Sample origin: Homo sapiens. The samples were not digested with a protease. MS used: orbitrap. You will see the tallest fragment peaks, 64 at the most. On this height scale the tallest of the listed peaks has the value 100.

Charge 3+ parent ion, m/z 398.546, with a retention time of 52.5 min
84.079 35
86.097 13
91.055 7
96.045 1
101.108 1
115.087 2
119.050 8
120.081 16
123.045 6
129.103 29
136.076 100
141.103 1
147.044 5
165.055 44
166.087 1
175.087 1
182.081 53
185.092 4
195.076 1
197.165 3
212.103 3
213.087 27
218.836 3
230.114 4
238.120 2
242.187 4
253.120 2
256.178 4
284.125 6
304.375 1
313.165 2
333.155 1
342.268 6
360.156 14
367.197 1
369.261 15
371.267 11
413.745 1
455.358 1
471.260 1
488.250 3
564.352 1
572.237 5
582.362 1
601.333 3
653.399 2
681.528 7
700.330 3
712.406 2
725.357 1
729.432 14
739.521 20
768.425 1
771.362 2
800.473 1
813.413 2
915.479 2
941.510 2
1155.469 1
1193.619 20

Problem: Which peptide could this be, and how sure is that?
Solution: KLKPDFPDAY (confidence 99%)

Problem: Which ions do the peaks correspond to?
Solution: 84.079 is imm(K-NH3), 86.097 is imm(L/I), 101.108 is a1, 120.081 is imm(F), 136.076 is imm(Y), 182.081 is y1, 242.187 is b2, 253.120 is y2, 284.125 is internal PDA, 360.156 is internal PDF, 413.745 is b7++, 471.260 is b8++, 488.250 is internal KPDF, 564.352 is b5-H2O, 572.237 is internal PDFPD, 582.362 is b5, 712.406 is b6-NH3, 729.432 is b6, 941.510 is b8, 1193.619 is parent

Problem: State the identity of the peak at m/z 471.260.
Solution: m/z 471.260 corresponds to b8++, i.e. the first 8 residues (KLKPDFPD), charge 2+.